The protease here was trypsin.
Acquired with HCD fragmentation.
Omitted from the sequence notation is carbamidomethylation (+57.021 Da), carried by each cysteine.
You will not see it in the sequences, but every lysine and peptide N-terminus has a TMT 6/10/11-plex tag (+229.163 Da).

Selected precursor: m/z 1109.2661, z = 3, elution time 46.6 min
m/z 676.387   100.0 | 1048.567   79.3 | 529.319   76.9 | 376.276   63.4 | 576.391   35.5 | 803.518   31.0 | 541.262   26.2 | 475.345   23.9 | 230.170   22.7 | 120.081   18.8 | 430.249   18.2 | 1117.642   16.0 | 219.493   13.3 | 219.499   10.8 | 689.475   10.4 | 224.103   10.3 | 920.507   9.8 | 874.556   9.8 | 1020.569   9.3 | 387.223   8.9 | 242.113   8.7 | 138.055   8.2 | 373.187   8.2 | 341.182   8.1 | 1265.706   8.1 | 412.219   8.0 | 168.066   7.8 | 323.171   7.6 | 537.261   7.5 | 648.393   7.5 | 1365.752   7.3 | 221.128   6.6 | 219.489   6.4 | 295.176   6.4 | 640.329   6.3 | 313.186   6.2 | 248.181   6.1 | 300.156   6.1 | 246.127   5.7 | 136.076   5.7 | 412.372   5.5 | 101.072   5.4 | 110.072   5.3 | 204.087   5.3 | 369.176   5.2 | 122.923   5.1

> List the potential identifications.
EAVFPFQPGSVAEVCITFDQANLTVK (90%)

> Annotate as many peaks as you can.
mz,ion
676.39,b4
1048.57,b7
529.32,b3
376.28,y1
576.39,y3
803.52,y5
541.26,int(PGSVAE)
475.35,y2
230.17,tag ion
120.08,imm F
430.25,b2
1117.64,y8
689.48,y4
224.10,int(PGS-H2O)
920.51,b6
874.56,y6
1020.57,a7
242.11,int(PGS)
373.19,int(PFQ)
341.18,int(PGSV)
412.22,int(PGSVA)
648.39,a4
1365.75,y10
300.16,int(VAE)
101.07,imm Q

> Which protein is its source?
Galectin-1 (LGALS1, P09382), residues 75 to 100.

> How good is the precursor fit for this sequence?
Expected m/z 1109.2563; deviation +8.9 ppm.

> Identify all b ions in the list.
b2, b3, b4, b6 and b7.